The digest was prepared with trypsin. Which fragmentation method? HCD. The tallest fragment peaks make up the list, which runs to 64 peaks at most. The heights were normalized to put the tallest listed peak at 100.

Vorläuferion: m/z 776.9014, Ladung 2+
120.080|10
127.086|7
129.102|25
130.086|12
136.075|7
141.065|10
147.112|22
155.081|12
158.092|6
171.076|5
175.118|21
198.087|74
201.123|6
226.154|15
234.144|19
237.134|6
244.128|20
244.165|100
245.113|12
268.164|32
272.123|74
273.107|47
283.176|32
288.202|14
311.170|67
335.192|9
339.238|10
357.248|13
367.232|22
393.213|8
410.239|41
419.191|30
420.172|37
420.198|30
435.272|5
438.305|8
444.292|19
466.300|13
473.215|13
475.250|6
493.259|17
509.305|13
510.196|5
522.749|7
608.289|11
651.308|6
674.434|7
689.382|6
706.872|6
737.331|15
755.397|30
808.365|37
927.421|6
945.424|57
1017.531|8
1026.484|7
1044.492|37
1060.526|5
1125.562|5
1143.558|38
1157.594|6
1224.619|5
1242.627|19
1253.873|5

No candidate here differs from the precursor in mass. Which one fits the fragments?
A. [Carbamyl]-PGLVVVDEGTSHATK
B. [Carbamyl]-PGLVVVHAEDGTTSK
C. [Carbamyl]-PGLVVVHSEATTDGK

B; [Carbamyl]-PGLVVVHAEDGTTSK. Tally of matched b and y ions: 13 for A, 19 for B and 14 for C.

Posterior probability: 99%
Fragment assignments: y1-18 (129.102), y1-17 (130.086), b1 (141.065), y1 (147.112), b2 (198.087), y2 (234.144), VH internal (237.134), a3 (283.176), b3 (311.170), y3 (335.192), b4 (410.239), VVVH internal (435.272), y9^2 (473.215), y5-18 (475.250), y5 (493.259), b5 (509.305), y10^2 (522.749), y6 (608.289), y14^2 (706.872), y7 (737.331), y8 (808.365), y9-18 (927.421), y9 (945.424), y10-18 (1026.484), y10 (1044.492), y11 (1143.558), y12-18 (1224.619), y12 (1242.627)